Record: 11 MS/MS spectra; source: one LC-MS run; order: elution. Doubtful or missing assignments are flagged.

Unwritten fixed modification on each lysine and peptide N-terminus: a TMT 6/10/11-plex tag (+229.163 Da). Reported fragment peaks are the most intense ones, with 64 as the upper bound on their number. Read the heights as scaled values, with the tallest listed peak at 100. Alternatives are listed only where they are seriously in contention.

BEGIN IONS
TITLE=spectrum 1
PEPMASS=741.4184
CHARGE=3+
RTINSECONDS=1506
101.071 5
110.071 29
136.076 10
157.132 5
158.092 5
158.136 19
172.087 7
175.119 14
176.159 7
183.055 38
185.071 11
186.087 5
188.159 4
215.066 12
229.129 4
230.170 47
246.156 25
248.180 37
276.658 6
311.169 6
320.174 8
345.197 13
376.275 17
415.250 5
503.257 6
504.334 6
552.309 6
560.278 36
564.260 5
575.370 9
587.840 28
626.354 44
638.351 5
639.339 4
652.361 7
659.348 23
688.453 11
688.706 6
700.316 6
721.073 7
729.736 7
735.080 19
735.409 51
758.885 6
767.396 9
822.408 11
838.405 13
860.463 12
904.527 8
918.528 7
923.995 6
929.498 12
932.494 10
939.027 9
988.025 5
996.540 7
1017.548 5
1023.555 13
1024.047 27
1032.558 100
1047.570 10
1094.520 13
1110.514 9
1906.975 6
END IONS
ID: DSKEENRSEIAQK at M+1
ID confidence: 0.99
Monoisotopic mass: 2220.2319 Da; Matched intensity: 33%; Cleavages seen: 8 of 12; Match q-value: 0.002; Precursor neutral mass: 2221.233 Da (M+1 peak)
Fragment matches:
101.071 Q immonium
230.170 tag ion
345.197 b1
376.275 y1
504.334 y2
575.370 y3
587.840 y8(2+)
626.354 y12(3+)
652.361 y9(2+)
688.453 y4
735.080 precursor-H2O(3+)
735.409 precursor-NH3(3+)
758.885 b9-NH3(2+)
767.396 b9(2+)
904.527 y6
918.528 b4
939.027 y12(2+)
1047.570 b5

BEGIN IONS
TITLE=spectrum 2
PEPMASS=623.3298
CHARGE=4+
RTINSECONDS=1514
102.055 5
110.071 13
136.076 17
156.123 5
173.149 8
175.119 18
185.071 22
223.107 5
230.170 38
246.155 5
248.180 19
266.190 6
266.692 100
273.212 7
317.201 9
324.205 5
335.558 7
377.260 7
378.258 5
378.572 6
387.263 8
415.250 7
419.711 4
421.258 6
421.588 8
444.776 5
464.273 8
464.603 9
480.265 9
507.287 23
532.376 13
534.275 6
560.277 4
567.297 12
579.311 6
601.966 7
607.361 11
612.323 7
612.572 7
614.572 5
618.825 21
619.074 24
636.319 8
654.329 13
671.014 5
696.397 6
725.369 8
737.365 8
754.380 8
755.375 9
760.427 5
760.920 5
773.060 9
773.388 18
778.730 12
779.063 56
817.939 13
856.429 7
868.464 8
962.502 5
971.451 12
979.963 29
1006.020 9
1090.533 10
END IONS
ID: SYSSTTNEEQ[Deamidated]EKDKR
ID confidence: 0.50
Could also be: SYSSTTN[Deamidated]EEQEKDKR, probability 0.40
Precursor neutral mass: 2489.290 Da
Fragment matches, taking the likeliest candidate:
102.055 E immonium
136.076 Y immonium
175.119 y1
230.170 tag ion
266.692 y2(2+)
317.201 b1
324.205 y3(2+)
335.558 y4(3+)
378.572 y5(3+)
421.588 y6(3+)
464.603 y7(3+)
480.265 b2
532.376 y2
567.297 b3
579.311 y10(3+)
618.825 precursor-H2O(4+)
619.074 precursor-NH3(4+)
636.319 b4-H2O
654.329 b4
671.014 y13(3+)
696.397 y7(2+)
725.369 y14(3+)
737.365 b5-H2O
755.375 b5
760.920 y8(2+)
817.939 y9(2+)
856.429 b6
868.464 y10(2+)
962.502 y12(2+)
971.451 b13-NH3(2+)
979.963 b13(2+)
1006.020 y13(2+)

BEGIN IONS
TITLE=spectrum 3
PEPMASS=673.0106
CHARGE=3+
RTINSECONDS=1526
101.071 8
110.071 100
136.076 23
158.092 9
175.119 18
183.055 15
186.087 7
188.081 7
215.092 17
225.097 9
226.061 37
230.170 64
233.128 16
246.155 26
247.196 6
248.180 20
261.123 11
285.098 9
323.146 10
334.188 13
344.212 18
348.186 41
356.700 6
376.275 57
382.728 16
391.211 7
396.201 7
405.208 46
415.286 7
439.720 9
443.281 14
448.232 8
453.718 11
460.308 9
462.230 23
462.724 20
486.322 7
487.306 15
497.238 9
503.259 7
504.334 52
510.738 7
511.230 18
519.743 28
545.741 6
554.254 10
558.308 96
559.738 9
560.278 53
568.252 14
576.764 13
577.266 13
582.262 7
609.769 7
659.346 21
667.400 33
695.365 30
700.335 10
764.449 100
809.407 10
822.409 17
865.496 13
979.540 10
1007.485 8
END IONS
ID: NVDHNNN[Deamidated]NTPYQK
ID confidence: 0.60
Could also be: NVDHNN[Deamidated]NNTPYQK, probability 0.35
Precursor neutral mass: 2016.010 Da
Fragment matches, taking the likeliest candidate:
101.071 Q immonium
110.071 H immonium
136.076 Y immonium
230.170 tag ion
233.128 int PY-CO
261.123 int PY
344.212 b1
348.186 b4(2+)
376.275 y1
382.728 y4(2+)
396.201 b5-H2O(2+)
405.208 b5(2+)
415.286 a2
443.281 b2
453.718 b6-NH3(2+)
462.230 b6(2+)
486.322 y2-H2O
487.306 y2-NH3
504.334 y2
510.738 b7-H2O(2+)
511.230 b7-NH3(2+)
519.743 b7(2+)
558.308 b3
568.252 b8-NH3(2+)
576.764 b8(2+)
577.266 b8(2+) isotope
667.400 y3
695.365 b4
764.449 y4
809.407 b5
865.496 y5
979.540 y6

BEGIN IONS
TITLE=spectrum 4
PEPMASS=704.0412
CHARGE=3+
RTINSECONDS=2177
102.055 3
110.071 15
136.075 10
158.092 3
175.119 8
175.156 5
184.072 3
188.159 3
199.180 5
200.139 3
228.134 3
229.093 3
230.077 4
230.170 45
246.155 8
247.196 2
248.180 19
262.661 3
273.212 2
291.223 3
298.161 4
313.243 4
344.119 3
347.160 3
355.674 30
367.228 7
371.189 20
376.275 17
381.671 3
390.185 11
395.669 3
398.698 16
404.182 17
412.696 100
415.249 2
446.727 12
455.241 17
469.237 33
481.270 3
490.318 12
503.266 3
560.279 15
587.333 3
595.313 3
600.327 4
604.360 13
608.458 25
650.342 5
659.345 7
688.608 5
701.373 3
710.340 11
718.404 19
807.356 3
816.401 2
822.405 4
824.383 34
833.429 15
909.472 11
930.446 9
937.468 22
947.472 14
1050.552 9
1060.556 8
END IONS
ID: HNNDNIIINN[Deamidated]NNNK
ID confidence: 0.95
Monoisotopic mass: 2109.0969 Da; Precursor error: +2.3 ppm; Matched intensity: 67%; Cleavages seen: 13 of 13; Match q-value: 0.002; Precursor neutral mass: 2109.102 Da
Fragment matches:
110.071 H immonium
200.139 int NI-CO
228.134 int NI
229.093 int NN
230.077 int ND
230.170 tag ion
298.161 b3(2+)
344.119 int NND
347.160 b4-NH3(2+)
355.674 b4(2+)
367.228 b1
376.275 y1
404.182 b5-NH3(2+)
412.696 b5(2+)
469.237 b6(2+)
481.270 b2
490.318 y2
595.313 b3
604.360 y3
701.373 y4-NH3
710.340 b4
718.404 y4
807.356 b5-NH3
816.401 y5-NH3
824.383 b5
833.429 y5
909.472 a6
930.446 y6-NH3
937.468 b6
947.472 y6
1050.552 b7
1060.556 y7

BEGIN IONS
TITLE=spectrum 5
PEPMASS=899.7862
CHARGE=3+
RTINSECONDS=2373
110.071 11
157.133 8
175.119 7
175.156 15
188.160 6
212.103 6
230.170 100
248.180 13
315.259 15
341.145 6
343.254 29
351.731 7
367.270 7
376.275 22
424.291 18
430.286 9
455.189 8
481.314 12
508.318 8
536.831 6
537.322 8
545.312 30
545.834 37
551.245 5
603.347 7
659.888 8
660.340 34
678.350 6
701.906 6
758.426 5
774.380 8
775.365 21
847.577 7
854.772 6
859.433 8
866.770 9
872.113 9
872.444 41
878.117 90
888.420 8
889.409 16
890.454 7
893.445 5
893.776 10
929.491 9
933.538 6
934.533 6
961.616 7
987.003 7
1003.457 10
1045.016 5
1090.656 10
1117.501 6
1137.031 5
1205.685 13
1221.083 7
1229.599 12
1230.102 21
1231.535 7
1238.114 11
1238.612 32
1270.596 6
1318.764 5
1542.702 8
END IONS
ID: LSDDN[Deamidated]NNNNM[Oxidation]IDENNKK at M+1
ID confidence: 0.90
Monoisotopic mass: 2695.3328 Da; Matched intensity: 61%; Cleavages seen: 16 of 16; Precursor neutral mass: 2696.337 Da (M+1 peak)
Fragment matches:
230.170 tag ion
315.259 a1
343.254 b1
367.270 y2(2+)
376.275 y1
424.291 y3(2+)
430.286 b2
481.314 y4(2+)
536.831 y5-H2O(2+)
537.322 y5-NH3(2+)
545.312 b3
545.834 y5(2+)
603.347 y6(2+)
659.888 y7(2+)
660.340 b4
775.365 b5
847.577 y3
878.117 precursor-CH4SO(3+)
889.409 b6
893.445 precursor-H2O(3+)
893.776 precursor-NH3(3+)
961.616 y4
1003.457 b7
1090.656 y5
1117.501 b8
1205.685 y6
1231.535 b9
1318.764 y7

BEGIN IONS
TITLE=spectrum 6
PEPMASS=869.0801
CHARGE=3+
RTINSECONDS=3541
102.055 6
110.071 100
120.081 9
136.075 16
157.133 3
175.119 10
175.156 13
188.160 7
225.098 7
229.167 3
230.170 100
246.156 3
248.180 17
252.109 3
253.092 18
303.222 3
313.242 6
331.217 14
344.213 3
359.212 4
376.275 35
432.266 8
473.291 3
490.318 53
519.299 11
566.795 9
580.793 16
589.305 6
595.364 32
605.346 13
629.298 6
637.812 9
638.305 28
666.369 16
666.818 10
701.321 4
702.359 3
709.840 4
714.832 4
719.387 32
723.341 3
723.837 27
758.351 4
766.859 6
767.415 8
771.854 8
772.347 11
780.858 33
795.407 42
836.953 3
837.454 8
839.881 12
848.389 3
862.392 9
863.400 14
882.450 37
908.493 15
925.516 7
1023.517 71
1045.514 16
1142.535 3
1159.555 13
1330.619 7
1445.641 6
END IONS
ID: TTSFELDHN[Deamidated]GNNYYNDNK
ID confidence: 0.99
Monoisotopic mass: 2604.2134 Da; Precursor error: +1.9 ppm; Matched intensity: 82%; Cleavages seen: 17 of 17; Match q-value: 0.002; Precursor neutral mass: 2604.218 Da
Fragment matches:
102.055 E immonium
110.071 H immonium
120.081 F immonium
136.075 Y immonium
225.098 int DH-CO
230.170 tag ion
253.092 int DH
303.222 a1
331.217 b1
376.275 y1
432.266 b2
473.291 y2-NH3
490.318 y2
519.299 b3
580.793 b8(2+)
605.346 y3
629.298 b9-H2O(2+)
638.305 b9(2+)
666.369 b4
666.818 b10(2+)
702.359 y4-NH3
714.832 b11-H2O(2+)
719.387 y4
723.837 b11(2+)
767.415 a5
771.854 b12-H2O(2+)
772.347 b12-NH3(2+)
780.858 b12(2+)
795.407 b5
862.392 b13(2+)
863.400 precursor-NH3(3+)
882.450 y5
908.493 b6
1023.517 b7
1045.514 y6
1142.535 y7-NH3
1159.555 y7
1330.619 y9
1445.641 y10

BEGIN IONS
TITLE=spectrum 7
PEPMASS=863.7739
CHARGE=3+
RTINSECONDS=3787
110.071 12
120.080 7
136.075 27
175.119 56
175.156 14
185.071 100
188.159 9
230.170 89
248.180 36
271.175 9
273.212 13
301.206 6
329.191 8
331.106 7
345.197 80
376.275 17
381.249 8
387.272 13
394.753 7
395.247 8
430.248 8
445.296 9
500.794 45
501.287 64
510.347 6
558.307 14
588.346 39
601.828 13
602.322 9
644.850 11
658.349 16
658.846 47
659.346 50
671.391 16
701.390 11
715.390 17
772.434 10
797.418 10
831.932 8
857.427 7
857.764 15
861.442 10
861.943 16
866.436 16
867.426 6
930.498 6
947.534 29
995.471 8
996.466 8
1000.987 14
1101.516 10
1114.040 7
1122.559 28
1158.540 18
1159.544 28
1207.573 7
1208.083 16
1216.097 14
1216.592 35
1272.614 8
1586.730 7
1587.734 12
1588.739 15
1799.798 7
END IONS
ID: N[Deamidated]SKPDSNNIYEYDSNVIR at M+2
ID confidence: 0.50
Could also be: NSKPDSN[Deamidated]NIYEYDSNVIR at M+2, probability 0.35; something else, probability 0.15
Precursor neutral mass: 2588.300 Da (M+2 peak)
Fragment matches, taking the likeliest candidate:
136.075 Y immonium
175.119 y1
230.170 tag ion
271.175 y2-NH3
345.197 b1
387.272 y3
395.247 b3(2+)
501.287 b5(2+)
588.346 y5
601.828 b7(2+)
658.846 b8(2+)
659.346 b8(2+) isotope
715.390 b9(2+)
857.427 precursor-NH3(3+)
857.764 precursor-NH3(3+) isotope
861.442 b11(2+)
861.943 b11(2+) isotope
866.436 y7
995.471 y8
996.466 y8 isotope
1158.540 y9
1159.544 y9 isotope
1586.730 y13
1587.734 y13 isotope
1588.739 y13 2nd isotope

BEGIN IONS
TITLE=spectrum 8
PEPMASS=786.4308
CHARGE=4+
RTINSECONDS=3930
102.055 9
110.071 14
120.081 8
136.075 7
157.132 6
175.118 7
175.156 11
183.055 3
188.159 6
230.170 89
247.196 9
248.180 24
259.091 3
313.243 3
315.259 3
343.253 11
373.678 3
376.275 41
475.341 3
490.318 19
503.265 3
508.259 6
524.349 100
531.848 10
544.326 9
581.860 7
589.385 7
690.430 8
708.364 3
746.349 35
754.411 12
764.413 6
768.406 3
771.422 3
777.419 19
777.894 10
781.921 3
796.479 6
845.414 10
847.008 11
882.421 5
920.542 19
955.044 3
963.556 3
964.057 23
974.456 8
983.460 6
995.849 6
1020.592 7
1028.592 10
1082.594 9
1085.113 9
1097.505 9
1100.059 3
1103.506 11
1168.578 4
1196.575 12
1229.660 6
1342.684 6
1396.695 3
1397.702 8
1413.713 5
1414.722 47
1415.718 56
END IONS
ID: EGSQN[Deamidated]VEELSFTEEENKKK
ID confidence: 0.70
Could also be: EGSQ[Deamidated]NVEELSFTEEENKKK, probability 0.25
Precursor neutral mass: 3141.694 Da
Fragment matches, taking the likeliest candidate:
102.055 E immonium
120.081 F immonium
230.170 tag ion
376.275 y1
503.265 b3
746.349 b5
781.921 precursor-H2O(4+)
796.479 y7(2+)
845.414 b6
847.008 y8(2+)
920.542 y9(2+)
955.044 y10-H2O(2+)
964.057 y10(2+)
974.456 b7
1020.592 y11(2+)
1085.113 y12(2+)
1103.506 b8
1196.575 b17-H2O(2+)

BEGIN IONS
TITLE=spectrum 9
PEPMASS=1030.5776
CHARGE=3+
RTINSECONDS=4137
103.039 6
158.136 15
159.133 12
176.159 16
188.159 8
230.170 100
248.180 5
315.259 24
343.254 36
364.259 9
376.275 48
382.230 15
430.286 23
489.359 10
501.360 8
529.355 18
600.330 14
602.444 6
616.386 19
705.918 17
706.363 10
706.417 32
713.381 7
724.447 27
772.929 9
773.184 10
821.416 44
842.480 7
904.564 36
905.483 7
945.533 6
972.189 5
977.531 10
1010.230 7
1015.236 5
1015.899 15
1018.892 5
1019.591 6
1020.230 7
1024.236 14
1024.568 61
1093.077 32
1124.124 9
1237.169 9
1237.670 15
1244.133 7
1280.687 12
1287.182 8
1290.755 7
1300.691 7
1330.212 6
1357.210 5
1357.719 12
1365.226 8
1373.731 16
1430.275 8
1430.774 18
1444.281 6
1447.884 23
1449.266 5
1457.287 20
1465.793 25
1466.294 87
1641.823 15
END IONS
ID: ISVSPENSRPETDAKDTSNLLK at M+1
ID confidence: 0.99
Monoisotopic mass: 3087.7020 Da; Matched intensity: 63%; Cleavages seen: 13 of 21; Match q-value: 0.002; Precursor neutral mass: 3088.711 Da (M+1 peak)
Fragment matches:
230.170 tag ion
315.259 a1
343.254 b1
376.275 y1
430.286 b2
489.359 y2
501.360 a3
529.355 b3
600.330 b9(2+)
602.444 y3
616.386 b4
713.381 b11(2+)
724.447 y9(2+)
821.416 b13(2+)
842.480 b6
904.564 y6
945.533 y13(2+)
1019.591 y7
1024.236 precursor-H2O(3+)
1024.568 precursor-NH3(3+)
1093.077 b16(2+)
1124.124 y16(2+)
1237.169 y18(2+)
1237.670 y18(2+) isotope
1244.133 b19(2+)
1280.687 y19(2+)
1300.691 b20(2+)
1330.212 y20(2+)
1357.210 b21(2+)
1357.719 b21(2+) isotope
1365.226 y21-NH3(2+)
1373.731 y21(2+)
1447.884 y9
1641.823 b13

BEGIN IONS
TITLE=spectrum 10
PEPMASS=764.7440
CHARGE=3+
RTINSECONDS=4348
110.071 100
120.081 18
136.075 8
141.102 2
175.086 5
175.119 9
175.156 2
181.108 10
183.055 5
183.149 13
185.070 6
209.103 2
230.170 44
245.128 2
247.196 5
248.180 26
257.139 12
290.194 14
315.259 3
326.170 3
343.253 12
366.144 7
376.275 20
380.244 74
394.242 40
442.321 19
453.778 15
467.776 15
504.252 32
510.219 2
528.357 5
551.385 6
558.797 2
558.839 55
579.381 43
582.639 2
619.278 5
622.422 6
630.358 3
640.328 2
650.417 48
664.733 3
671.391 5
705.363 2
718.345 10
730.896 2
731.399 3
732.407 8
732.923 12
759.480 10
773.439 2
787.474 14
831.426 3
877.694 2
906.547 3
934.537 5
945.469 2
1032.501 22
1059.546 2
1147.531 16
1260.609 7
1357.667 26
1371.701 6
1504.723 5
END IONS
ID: LVHAHFPIN[Deamidated]SNIVDNNTR at M+1
ID confidence: 0.90
Monoisotopic mass: 2290.2021 Da; Matched intensity: 65%; Cleavages seen: 15 of 17; Precursor neutral mass: 2291.210 Da (M+1 peak)
Fragment matches:
110.071 H immonium
120.081 F immonium
175.119 y1
181.108 int HA-CO
209.103 int HA
230.170 tag ion
245.128 int FP
290.194 b3(2+)
315.259 a1
326.170 int PIN[Deamidated]
343.253 b1
394.242 b5(2+)
442.321 b2
467.776 b6(2+)
504.252 y4
551.385 a3
579.381 b3
619.278 y5
622.422 a4
630.358 b9(2+)
640.328 int PIN[Deamidated]SNI
650.417 b4
718.345 y6
730.896 b11(2+)
731.399 b11(2+) isotope
759.480 a5
787.474 b5
831.426 y7
906.547 a6
934.537 b6
945.469 y8
1032.501 y9
1147.531 y10
1260.609 y11
1357.667 y12
1504.723 y13

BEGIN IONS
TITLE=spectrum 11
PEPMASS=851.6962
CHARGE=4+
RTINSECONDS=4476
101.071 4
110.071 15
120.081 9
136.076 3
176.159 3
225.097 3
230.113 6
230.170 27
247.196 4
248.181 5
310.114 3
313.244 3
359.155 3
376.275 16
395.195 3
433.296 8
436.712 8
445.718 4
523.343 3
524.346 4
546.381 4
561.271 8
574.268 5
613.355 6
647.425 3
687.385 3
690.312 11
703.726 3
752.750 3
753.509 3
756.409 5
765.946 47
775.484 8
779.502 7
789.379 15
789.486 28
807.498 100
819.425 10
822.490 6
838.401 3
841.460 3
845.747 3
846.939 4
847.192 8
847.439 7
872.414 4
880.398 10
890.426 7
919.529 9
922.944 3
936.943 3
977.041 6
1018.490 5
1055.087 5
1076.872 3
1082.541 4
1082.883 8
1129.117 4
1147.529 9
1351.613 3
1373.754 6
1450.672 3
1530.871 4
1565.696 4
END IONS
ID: SEDEVTQEFGVN[Deamidated]HGIPKGEDQTLGK at M+1
ID confidence: 0.90
Monoisotopic mass: 3401.7559 Da; Matched intensity: 55%; Cleavages seen: 17 of 24; Precursor neutral mass: 3402.756 Da (M+1 peak)
Fragment matches:
101.071 Q immonium
110.071 H immonium
120.081 F immonium
230.113 int TQ
230.170 tag ion
310.114 int N[Deamidated]HG
359.155 int TQE
376.275 y1
433.296 y2
546.381 y3
561.271 b3
613.355 y13(3+)
647.425 y4
690.312 b4
703.726 y16(3+)
752.750 y17(3+)
756.409 int PKGED
765.946 y10(2+)
775.484 y5
789.379 b5
822.490 y11(2+)
846.939 precursor-H2O(4+)
847.192 precursor-NH3(4+)
847.439 precursor-NH3(4+) isotope
872.414 b6-H2O
880.398 b14(2+)
890.426 b6
919.529 y13(2+)
936.943 b15(2+)
977.041 y14(2+)
1018.490 b7
1055.087 y16(2+)
1147.529 b8
1351.613 b10
1450.672 b11
1530.871 y10

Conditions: In terms of species, the sample is from Plasmodium falciparum. The study characterises the rhoptry protein ARO and its interacting protein AIP in Plasmodium falciparum and their role in red blood cell invasion. Proximity biotinylation (DiQ-BioID) was used: parasites expressing PfAIP-2xFKBP-GFP and a mCherry-FRB-BirA* ligase were split into rapalog-treated and untreated cultures, biotinylated proteins were enriched and compared by TMT labelling. The sample: material: schizont-infected erythrocytes; genotype: PfAIP-2xFKBP-GFP with mCherry-FRB-BirA* ligase; extract: streptavidin enrichment of biotinylated proteins; method: TMT labelling, nanoLC-MS/MS Q Exactive Plus, positive DDA; mixed samples: rapalog-treated and untreated. Protease used: trypsin.